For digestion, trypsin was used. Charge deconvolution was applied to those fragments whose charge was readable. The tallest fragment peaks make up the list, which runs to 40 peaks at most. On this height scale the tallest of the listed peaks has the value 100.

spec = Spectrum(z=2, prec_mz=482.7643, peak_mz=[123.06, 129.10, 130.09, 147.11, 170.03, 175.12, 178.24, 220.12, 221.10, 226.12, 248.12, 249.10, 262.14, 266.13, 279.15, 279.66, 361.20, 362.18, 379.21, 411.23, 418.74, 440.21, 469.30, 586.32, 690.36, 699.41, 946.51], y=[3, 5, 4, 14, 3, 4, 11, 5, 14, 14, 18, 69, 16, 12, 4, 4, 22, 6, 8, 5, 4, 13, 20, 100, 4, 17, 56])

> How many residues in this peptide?
Residues: 8.

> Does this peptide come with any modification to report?
No modification to report.

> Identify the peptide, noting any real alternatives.
QHIPQVDK (prob. 0.99)

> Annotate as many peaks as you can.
[(586.32, "y5"), (249.10, "b2-NH3"), (361.20, "y3"), (248.12, "b2-H2O"), (699.41, "y6"), (262.14, "y2"), (226.12, "internal-PQ"), (147.11, "y1"), (440.21, "internal-PQVD"), (266.13, "b2"), (379.21, "b3"), (362.18, "b3-NH3"), (129.10, "y1-H2O"), (418.74, "y7++"), (130.09, "y1-NH3")]

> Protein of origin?
SFRICE_007953 (SFRICE_007953, A0A2H1VS36, Spodoptera frugiperda), residues 69 to 76 (not unique: other genes encoding it, 2).

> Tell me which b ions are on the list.
b2 and b3.

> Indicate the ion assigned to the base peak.
For m/z 586.32, the assignment is y5: the last 5 residues (PQVDK), charge 1+.